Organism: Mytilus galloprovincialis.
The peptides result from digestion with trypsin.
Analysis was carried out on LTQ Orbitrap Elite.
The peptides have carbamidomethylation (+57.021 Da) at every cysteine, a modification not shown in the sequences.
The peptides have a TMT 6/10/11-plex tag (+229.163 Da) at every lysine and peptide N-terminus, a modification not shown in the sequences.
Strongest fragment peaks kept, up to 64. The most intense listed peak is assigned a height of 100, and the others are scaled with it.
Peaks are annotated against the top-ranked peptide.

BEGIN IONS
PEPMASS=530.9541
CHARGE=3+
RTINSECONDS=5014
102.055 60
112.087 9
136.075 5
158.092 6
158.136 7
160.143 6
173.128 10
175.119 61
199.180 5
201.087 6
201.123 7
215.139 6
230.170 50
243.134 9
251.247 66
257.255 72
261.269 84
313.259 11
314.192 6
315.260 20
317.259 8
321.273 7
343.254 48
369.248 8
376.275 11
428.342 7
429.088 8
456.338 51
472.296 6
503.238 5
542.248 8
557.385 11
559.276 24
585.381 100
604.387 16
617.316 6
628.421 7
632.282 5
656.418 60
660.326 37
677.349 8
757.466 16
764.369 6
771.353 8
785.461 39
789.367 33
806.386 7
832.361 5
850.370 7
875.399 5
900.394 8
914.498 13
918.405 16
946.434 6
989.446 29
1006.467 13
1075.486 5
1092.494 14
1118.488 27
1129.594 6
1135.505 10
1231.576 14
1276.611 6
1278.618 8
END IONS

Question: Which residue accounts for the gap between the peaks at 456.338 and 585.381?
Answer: The separation is 129.043, consistent with glutamate (E) at residue mass 129.043.

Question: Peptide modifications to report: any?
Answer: No modification to report.

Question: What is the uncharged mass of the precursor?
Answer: 1589.840 Da, where the mass equals 3 times (m/z − 1.00728).

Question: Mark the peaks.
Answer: 175.119 -> y1 +R, 677.349 -> y5, 806.386 -> y6 +E, 1006.467 -> y8 +AE, 1135.505 -> y9 +E, 343.254 -> b1 +L, 456.338 -> b2 +L, 585.381 -> b3 +E, 656.418 -> b4 +A, 785.461 -> b5 +E, 914.498 -> b6 +E, 1129.594 -> b8 +TN, 158.092 -> y1-NH3, 314.192 -> y2-NH3, 559.276 -> y4-NH3, 660.326 -> y5-NH3, 789.367 -> y6-NH3, 918.405 -> y7-NH3, 989.446 -> y8-NH3, 1118.488 -> y9-NH3, 1231.576 -> y10-NH3, 315.260 -> a1, 428.342 -> a2, 557.385 -> a3, 628.421 -> a4, 757.466 -> a5, 201.087 -> internal-EA, 215.139 -> internal-LE-CO, 243.134 -> internal-LE, 503.238 -> internal-TNMR, 102.055 -> immonium E, 112.087 -> immonium R-NH3, 230.170 -> whole tag

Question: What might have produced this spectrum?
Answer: LLEAEETNMRR (0.99)

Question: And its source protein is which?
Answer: Uncharacterized protein (MGAL_10B077567, A0A8B6HIW0), residues 426 to 436 (other genes whose proteins hold it: 1).

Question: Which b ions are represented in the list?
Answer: b1, b2, b3, b4, b5, b6 and b8.

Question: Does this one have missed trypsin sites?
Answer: Cleavage did not occur after R10; the total is 1.